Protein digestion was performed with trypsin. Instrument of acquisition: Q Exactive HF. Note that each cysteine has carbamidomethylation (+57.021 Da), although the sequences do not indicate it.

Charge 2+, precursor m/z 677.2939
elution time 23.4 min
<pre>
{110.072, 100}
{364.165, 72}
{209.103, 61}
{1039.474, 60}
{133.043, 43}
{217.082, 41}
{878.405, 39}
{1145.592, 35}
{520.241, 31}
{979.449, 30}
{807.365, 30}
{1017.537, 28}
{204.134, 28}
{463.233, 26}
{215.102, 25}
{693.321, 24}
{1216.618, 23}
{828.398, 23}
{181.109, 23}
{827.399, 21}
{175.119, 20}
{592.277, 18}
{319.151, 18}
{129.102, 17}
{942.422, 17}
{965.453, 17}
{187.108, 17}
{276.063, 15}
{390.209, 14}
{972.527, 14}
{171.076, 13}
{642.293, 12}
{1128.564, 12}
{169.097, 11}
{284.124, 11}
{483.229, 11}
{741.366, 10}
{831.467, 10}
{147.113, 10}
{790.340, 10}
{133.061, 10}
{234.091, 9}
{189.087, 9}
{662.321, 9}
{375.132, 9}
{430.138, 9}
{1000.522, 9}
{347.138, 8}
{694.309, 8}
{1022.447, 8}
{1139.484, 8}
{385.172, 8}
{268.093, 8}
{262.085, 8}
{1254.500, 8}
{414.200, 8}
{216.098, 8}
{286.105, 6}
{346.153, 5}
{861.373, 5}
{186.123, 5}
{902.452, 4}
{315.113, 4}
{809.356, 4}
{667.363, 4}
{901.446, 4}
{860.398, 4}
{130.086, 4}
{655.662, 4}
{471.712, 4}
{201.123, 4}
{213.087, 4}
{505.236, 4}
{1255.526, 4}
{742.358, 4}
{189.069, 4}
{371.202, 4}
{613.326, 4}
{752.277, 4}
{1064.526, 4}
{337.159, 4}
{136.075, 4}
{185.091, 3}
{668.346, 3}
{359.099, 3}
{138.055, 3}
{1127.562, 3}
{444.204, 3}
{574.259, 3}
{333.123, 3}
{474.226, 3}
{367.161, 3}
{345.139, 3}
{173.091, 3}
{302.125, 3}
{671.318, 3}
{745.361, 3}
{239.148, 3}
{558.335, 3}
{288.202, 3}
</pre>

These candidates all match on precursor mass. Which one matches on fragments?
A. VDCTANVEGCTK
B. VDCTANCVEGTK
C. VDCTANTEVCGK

C, which is VDCTANTEVCGK. Matched b and y ions: 9 for A, 9 for B and 13 for C.

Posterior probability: 99%
Identified fragments: 364.165 [y3], 133.043 [Imm-C(cam)], 878.405 [y8], 979.449 [y9], 807.365 [y7], 204.134 [y2], 463.233 [y4], 215.102 [b2], 693.321 [y6], 592.277 [y5], 129.102 [y1-H2O], 187.108 [a2], 147.113 [y1], 790.340 [y7-NH3], 375.132 [b3], 347.138 [a3], 1139.484 [y10], 1254.500 [y11], 346.153 [y3-H2O], 861.373 [y8-NH3], 186.123 [y2-H2O], 315.113 [int CTA-H2O], 860.398 [y8-H2O], 130.086 [y1-NH3], 574.259 [y5-H2O], 333.123 [int CTA], 345.139 [int NTE]